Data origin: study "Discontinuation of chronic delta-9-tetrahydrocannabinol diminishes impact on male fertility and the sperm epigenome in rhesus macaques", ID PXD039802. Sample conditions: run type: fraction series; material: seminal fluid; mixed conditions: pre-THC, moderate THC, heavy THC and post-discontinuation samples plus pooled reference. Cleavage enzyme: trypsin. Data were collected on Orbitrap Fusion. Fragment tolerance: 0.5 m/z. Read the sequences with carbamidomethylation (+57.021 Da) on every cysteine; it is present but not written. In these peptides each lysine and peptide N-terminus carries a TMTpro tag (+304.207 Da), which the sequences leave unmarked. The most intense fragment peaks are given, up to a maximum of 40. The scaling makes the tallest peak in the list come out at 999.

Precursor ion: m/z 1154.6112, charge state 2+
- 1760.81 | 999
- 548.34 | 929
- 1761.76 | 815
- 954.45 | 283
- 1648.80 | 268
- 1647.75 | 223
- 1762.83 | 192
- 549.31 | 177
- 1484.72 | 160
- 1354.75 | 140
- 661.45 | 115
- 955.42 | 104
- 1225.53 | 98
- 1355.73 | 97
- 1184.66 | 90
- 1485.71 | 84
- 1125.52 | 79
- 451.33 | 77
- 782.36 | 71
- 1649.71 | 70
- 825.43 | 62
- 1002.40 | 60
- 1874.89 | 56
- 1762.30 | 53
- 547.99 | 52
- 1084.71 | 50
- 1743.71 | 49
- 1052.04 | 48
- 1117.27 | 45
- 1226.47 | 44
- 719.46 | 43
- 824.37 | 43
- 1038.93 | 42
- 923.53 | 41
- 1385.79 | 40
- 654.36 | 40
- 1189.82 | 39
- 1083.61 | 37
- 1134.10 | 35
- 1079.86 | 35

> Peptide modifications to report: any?
No modification to report.

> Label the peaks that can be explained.
b13+ 1760.81
y2+ 548.34
b13+ isotope 1761.76
b6+ 954.45
b12+ isotope 1648.80
b12+ 1647.75
y2+ isotope 549.31
b11+ 1484.72
y9+ 1354.75
y3+ 661.45
b6+ isotope 955.42
b9+ 1225.53
y9+ isotope 1355.73
y7+ 1184.66
b11+ isotope 1485.71
y1+ 451.33
b4+ 782.36
y14+ 1874.89
b13-NH3+ 1743.71
b9+ isotope 1226.47
y4+ 824.37
y5+ 923.53
b10+ 1385.79
b3+ 654.36
y6+ 1083.61

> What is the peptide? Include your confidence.
EGYQGDGLTCVYIPK (0.99)

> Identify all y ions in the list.
y1, y2, y3, y4, y5, y6, y7, y9 and y14.

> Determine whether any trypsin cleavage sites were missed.
No missed cleavages.